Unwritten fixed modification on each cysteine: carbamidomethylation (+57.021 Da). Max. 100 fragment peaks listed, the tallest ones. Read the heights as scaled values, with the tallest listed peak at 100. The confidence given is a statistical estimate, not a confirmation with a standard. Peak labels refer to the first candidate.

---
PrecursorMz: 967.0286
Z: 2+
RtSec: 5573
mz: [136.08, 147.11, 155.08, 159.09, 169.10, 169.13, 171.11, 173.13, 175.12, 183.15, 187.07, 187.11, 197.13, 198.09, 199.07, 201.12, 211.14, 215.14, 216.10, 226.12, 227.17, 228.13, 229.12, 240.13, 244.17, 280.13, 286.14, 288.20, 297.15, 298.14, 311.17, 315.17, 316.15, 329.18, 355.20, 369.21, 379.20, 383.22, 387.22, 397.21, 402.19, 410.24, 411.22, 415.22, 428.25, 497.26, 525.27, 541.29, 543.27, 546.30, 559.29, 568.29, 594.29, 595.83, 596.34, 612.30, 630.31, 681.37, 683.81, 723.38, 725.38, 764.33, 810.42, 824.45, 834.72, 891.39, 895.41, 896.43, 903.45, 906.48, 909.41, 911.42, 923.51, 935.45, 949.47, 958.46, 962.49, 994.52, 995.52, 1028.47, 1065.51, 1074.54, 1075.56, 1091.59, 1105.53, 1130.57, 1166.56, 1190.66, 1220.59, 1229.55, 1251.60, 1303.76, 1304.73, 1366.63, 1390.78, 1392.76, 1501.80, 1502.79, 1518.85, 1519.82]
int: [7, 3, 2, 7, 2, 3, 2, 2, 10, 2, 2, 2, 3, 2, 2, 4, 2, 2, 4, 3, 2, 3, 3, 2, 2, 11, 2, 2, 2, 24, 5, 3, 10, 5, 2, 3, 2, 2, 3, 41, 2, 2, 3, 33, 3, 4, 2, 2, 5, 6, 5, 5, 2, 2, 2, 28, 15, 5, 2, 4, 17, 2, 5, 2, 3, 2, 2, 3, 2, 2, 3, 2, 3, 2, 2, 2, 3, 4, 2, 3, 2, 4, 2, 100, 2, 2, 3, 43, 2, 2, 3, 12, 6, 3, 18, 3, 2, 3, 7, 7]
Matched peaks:
y1 +R 175.12
y3 +AH 383.22
y4 +N 497.26
y5 +A 568.29
y6 +I 681.37
y7 +E 810.42
y8 +L 923.51
y9 +A 994.52
y10 +P 1091.59
y10 2+ 546.30
y11 +V 1190.66
y11 2+ 595.83
y12 +I 1303.76
y13 +S 1390.78
y14 +Q 1518.85
b2 +(fo)-IS 229.12
b3 +S 316.15
b4 +V 415.22
b5 +Q 543.27
b6 +S 630.31
y8-NH3 906.48
y14-NH3 1501.80
b3-H2O 298.14
b4-H2O 397.21
b5-H2O 525.27
b6-H2O 612.30
b7-H2O 725.38
b8-H2O 824.45
a2 201.12
a4 387.22
internal PA 169.10
internal VP-CO 169.13
internal SV 187.11
internal VP 197.13
internal QS-H2O 198.09
internal QS 216.10
internal VQ 228.13
internal SVQ-H2O 297.15
internal QSI-H2O 311.17
internal SVQ 315.17
internal QSI 329.18
internal PALE 411.22
internal VQSI 428.25
Top candidate: (fo)-ISSVQSIVPALEIANAHR 0.60; alternatively ISS(fo)VQSIVPALEIANAHR 0.20; alternatively IS(fo)SVQSIVPALEIANAHR 0.10
The doubt is over which residue is modified.
Species: Mus musculus; Neutral mass: 1932.043 Da

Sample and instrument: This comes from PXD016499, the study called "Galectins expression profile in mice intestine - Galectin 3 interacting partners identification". Organism of origin: Mus musculus. Conditions of this sample: strain: C57BL/6; material: jejunum enterocytes. Digestion: trypsin. Peptides were fragmented with HCD.